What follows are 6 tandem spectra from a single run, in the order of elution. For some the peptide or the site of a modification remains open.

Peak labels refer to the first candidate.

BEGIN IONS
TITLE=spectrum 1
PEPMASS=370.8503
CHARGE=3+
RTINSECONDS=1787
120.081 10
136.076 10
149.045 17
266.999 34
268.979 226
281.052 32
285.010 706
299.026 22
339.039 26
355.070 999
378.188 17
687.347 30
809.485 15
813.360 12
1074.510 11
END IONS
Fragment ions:
mz,ion
687.347,y5
813.360,b7-NH3
136.076,imm(Y)
Likeliest peptide: QASHSYRVY, low, 60%; or something else, low, 40%

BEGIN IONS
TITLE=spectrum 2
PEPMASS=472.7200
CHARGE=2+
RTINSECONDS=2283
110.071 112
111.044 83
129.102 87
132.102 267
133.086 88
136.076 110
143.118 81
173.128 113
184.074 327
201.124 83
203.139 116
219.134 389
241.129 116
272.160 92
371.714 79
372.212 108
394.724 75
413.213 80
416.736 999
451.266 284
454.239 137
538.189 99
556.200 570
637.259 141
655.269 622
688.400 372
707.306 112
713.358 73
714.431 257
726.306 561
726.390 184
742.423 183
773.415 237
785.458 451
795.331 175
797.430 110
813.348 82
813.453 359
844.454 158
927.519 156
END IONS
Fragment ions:
mz,ion
132.102,y1 +L
219.134,y2 +S
556.200,b5
655.269,b6 +V
726.306,b7 +A
201.124,y2-H2O
272.160,y3-H2O
538.189,b5-H2O
637.259,b6-H2O
795.331,b8-H2O
110.071,imm(H)
Likeliest peptide: HSDSEVASL, very high, 99%

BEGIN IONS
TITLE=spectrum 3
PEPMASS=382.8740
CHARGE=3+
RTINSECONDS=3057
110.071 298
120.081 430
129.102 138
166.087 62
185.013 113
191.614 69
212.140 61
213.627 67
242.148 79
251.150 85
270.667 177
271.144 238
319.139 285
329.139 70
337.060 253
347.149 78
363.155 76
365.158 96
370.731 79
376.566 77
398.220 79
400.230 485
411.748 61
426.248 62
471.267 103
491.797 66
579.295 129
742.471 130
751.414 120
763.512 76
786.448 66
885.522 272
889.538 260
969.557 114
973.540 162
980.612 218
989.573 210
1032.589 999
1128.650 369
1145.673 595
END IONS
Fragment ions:
mz,ion
319.139,y2 +HY
579.295,y4 +FL
400.230,b3 +RKD
191.614,b3-H2O++
398.220,int. FLH
110.071,imm(H)
120.081,imm(F)
Likeliest peptide: RKDPAFLHY, high, 90%

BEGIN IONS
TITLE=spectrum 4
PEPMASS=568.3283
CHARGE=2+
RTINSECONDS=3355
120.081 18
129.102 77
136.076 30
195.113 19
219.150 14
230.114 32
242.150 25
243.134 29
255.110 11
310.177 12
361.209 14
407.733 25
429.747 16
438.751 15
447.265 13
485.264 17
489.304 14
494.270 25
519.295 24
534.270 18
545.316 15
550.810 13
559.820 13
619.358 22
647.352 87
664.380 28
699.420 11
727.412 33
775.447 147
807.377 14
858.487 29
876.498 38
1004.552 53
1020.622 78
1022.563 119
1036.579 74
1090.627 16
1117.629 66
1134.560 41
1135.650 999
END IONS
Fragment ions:
mz,ion
361.209,y3 +TQL
489.304,y4 +K
1020.622,y8
534.270,b4
647.352,b5 +L
775.447,b6 +K
876.498,b7 +T
438.751,b7++
1004.552,b8 +Q
242.150,y2-H2O
243.134,y2-NH3
255.110,b2-NH3
858.487,b7-H2O
429.747,b7-H2O++
494.270,b8-NH3++
619.358,a5
559.820,precursor-NH3++
1135.650,precursor
136.076,imm(Y)
Likeliest peptide: DRVYLKTQL, very high, 99%

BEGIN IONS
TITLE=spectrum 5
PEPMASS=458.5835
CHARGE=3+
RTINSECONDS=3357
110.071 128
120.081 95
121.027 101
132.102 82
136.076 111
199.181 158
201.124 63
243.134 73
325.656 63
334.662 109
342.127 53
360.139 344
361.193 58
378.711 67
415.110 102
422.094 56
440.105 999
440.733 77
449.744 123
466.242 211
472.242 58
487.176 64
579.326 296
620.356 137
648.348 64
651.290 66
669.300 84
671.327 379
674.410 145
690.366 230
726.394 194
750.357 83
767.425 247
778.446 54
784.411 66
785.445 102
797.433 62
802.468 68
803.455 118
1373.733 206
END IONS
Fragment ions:
mz,ion
466.242,y3 +QRY
579.326,y4 +L
726.394,y5 +F
797.433,y6 +A
648.348,b5
620.356,a5
1373.733,precursor
120.081,imm(F)
136.076,imm(Y)
Likeliest peptide: RKYEAFLQRY, high, 90%

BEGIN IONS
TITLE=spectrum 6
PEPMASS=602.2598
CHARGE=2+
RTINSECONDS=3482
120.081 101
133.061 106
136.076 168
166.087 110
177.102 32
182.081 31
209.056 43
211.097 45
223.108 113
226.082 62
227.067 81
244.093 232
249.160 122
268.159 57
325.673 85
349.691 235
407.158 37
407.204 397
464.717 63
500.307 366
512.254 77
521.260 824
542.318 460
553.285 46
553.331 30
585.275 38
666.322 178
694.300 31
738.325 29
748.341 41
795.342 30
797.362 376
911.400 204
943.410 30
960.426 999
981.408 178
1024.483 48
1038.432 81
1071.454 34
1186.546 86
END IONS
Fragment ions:
mz,ion
166.087,y1 +F
223.108,y2 +G
666.322,y6
797.362,y7 +M
960.426,y8 +Y
244.093,b2 +DQ
407.158,b3 +Y
694.300,b5 +MR
795.342,b6 +T
981.408,b8 +GE
1038.432,b9 +G
1071.454,y9-NH3
226.082,b2-H2O
227.067,b2-NH3
120.081,imm(F)
136.076,imm(Y)
Likeliest peptide: DQYMRTGEGF, very high, 99%

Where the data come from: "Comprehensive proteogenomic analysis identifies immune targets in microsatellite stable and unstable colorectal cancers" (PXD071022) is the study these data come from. The sample material stems from Homo sapiens. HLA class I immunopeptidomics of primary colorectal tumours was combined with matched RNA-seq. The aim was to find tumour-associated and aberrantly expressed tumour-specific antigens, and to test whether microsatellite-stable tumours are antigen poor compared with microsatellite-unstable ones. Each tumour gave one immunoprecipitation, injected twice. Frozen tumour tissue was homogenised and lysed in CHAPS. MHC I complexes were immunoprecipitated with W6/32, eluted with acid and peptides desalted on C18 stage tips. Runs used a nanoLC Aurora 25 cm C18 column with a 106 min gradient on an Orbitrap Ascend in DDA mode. Take into account that no protease digestion was applied to these peptides. The mass spectrometer was Orbitrap Ascend.